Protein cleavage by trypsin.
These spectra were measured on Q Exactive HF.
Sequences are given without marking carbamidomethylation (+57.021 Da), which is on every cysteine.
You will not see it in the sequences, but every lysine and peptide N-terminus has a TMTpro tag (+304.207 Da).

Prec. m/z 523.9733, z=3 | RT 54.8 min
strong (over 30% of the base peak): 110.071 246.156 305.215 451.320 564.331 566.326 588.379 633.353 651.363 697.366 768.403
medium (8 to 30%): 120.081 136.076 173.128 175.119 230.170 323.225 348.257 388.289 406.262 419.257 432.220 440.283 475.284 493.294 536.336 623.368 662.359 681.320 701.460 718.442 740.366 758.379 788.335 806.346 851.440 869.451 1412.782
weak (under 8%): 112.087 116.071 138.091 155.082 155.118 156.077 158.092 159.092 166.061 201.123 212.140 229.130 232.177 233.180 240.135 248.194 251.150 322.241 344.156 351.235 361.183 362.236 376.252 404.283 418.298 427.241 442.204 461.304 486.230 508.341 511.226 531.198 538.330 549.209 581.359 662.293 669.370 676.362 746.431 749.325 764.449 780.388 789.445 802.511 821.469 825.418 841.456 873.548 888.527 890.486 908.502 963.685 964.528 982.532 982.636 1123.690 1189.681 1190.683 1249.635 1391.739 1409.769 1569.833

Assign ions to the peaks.
451.32  y(1) +K
588.38  y(2) +H
701.46  y(3) +L
351.24  y(3)++
802.51  y(4) +T
873.55  y(5) +A
419.26  b(1) +N
566.33  b(2) +F
697.37  b(3) +M
768.40  b(4) +A
869.45  b(5) +T
982.53  b(6) +L
851.44  b(5)-H2O
964.53  b(6)-H2O
538.33  a(2)
669.37  a(3)
841.46  a(5)
110.07  immonium H
120.08  immonium F
305.22  tag ion

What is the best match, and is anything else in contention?
NFMATLHK (prob. 99%)

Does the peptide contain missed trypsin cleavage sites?
It has none.

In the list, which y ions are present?
y1, y2, y3, y4 and y5.